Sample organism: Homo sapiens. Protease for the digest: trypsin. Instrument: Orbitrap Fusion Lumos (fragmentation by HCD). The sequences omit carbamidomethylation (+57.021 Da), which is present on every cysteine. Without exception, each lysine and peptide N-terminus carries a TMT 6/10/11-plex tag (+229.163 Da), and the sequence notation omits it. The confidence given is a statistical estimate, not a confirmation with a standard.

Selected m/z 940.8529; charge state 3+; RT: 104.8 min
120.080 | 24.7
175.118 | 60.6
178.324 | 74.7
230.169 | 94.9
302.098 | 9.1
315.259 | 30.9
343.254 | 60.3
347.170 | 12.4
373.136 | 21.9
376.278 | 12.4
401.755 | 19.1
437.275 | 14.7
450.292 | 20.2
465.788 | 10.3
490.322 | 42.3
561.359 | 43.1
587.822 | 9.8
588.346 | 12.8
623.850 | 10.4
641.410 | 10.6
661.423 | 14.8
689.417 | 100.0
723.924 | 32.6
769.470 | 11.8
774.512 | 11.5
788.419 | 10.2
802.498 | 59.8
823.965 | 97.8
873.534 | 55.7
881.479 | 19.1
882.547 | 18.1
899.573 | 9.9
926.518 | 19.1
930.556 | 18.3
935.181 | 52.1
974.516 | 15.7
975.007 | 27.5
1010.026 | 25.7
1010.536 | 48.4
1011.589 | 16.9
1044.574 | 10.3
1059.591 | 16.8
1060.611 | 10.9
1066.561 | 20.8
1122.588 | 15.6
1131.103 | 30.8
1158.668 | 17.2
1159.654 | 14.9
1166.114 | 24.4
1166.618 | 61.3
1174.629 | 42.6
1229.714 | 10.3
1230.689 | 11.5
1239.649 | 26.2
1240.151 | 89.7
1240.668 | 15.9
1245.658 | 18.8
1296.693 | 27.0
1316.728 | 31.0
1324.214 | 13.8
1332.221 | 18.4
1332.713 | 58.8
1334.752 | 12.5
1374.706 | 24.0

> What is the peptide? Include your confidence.
  LFAQLAGEDAEISAFELQTILRR (prob. 99%)

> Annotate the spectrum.
mz,ion
120.080,immonium F
175.118,y1
230.169,intact tag
302.098,internal GED
315.259,a1
343.254,b1
347.170,internal FAQ
373.136,internal AGED
450.292,y7++
490.322,b2
561.359,b3
588.346,y9++
641.410,y5-NH3
661.423,a4
689.417,b4
723.924,y12++
769.470,y6-NH3
802.498,b5
823.965,y14++
873.534,b6
881.479,y15++
882.547,y7-NH3
899.573,y7
930.556,b7
935.181,precursor-NH3+++
974.516,y17++
1010.026,y18++
1010.536,y18++ 13C
1011.589,y8-NH3
1059.591,b8
1066.561,y19++
1158.668,y9-NH3
1166.114,y21++
1166.618,y21++ 13C
1174.629,b9
1239.649,y22++
1245.658,b10
1316.728,y11-NH3
1374.706,b11

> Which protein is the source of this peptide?
Calpain-2 catalytic subunit (CAPN2, P17655), residues 537 to 559.

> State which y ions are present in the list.
y1, y7, y9, y12, y14, y15, y17, y18, y19, y21 and y22.